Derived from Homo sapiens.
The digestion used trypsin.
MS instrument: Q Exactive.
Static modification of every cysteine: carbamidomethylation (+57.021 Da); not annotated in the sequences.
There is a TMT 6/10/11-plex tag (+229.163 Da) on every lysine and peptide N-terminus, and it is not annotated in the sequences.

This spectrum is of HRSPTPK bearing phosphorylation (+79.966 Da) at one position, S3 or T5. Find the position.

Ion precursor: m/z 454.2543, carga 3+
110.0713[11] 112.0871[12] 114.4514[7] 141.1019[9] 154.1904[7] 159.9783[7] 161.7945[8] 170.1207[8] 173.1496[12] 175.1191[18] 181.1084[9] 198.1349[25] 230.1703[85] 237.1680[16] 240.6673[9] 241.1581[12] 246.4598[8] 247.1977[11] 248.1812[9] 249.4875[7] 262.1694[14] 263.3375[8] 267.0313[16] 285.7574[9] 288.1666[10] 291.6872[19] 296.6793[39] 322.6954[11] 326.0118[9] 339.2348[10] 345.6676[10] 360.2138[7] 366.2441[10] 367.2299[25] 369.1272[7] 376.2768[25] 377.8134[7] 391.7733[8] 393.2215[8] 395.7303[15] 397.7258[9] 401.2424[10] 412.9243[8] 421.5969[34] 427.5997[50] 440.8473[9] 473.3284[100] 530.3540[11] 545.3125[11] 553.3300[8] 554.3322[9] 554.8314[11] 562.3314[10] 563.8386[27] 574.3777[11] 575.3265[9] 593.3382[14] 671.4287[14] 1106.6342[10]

Site: S3. Peptide: HRS(+79.97)PTPK. Looking at b3++ at 345.6676, y3 at 574.3777 and y4 at 671.4287, the match is with S3, not with T5.

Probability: 99%
Peak labels: immonium H (110.0713); immonium R-NH3 (112.0871); intact tag (230.1703); y2++ (237.1680); b2++ (262.1694); b3-H3PO4++ (296.6793); a1 (339.2348); b3++ (345.6676); b1 (367.2299); y1 (376.2768); b5-H3PO4++ (395.7303); prec-H3PO4+++ (421.5969); y2 (473.3284); y3 (574.3777); y4 (671.4287)